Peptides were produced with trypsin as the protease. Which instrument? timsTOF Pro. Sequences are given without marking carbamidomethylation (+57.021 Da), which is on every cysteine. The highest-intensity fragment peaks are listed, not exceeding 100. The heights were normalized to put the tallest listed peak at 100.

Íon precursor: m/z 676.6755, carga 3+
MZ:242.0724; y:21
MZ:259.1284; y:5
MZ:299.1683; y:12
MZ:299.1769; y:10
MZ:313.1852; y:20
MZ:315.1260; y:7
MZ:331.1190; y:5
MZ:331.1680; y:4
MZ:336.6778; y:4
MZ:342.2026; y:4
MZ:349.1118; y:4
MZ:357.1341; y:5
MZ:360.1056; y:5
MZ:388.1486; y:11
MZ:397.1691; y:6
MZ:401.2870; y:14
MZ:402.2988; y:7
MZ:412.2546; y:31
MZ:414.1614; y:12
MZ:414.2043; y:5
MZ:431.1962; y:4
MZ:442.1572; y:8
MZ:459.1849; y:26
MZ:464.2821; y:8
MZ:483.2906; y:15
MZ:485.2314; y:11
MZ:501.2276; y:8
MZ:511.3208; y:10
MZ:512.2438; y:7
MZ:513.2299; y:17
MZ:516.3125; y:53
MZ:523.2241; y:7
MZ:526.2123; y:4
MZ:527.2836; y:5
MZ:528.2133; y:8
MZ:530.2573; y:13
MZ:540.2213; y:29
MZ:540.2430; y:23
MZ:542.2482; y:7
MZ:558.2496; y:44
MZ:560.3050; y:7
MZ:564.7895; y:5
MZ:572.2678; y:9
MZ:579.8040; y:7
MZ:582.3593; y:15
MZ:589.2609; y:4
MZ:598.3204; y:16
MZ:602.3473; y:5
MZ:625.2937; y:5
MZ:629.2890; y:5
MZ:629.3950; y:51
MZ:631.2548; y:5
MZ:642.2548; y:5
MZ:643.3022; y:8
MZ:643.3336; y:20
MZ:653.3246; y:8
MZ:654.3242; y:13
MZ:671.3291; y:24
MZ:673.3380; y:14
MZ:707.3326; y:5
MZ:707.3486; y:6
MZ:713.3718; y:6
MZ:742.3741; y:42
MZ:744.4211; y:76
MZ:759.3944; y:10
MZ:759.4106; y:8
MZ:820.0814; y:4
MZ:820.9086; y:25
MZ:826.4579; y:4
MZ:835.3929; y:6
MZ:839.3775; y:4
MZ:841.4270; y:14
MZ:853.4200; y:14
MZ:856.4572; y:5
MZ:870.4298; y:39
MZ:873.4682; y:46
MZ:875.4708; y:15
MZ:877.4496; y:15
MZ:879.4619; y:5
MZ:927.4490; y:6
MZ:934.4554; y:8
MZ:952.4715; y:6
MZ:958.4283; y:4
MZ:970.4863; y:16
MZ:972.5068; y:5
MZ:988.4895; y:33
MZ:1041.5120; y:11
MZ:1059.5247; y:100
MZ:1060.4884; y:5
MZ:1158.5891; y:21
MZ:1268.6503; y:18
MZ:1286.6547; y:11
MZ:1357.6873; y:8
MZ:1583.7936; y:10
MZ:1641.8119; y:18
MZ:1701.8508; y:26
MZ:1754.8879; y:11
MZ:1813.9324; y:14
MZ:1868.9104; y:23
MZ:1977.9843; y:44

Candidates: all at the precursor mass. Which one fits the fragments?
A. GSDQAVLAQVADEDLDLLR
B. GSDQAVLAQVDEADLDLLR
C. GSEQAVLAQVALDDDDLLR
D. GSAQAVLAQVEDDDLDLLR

A, namely GSDQAVLAQVADEDLDLLR. b and y ions that find a matching peak: 17 for A, 15 for B, 4 for C and 5 for D.

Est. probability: 0.99
Peaks accounted for: 242.0724 b3-H2O; 299.1683 QAV internal; 313.1852 LAQ internal; 342.2026 LDL internal; 360.1056 DED internal; 388.1486 b4; 401.2870 y3; 412.2546 QAVL internal; 442.1572 b5-NH3; 459.1849 b5; 516.3125 y4; 530.2573 a6; 540.2430 b6-H2O; 558.2496 b6; 579.8040 y10++; 629.3950 y5; 653.3246 b7-H2O; 671.3291 b7; 742.3741 b8; 744.4211 y6; 853.4200 b9-NH3; 870.4298 b9; 873.4682 y7; 952.4715 b10-NH3; 970.4863 y8-H2O; 988.4895 y8; 1041.5120 y9-H2O; 1059.5247 y9; 1158.5891 y10; 1268.6503 y11-H2O; 1286.6547 y11; 1357.6873 y12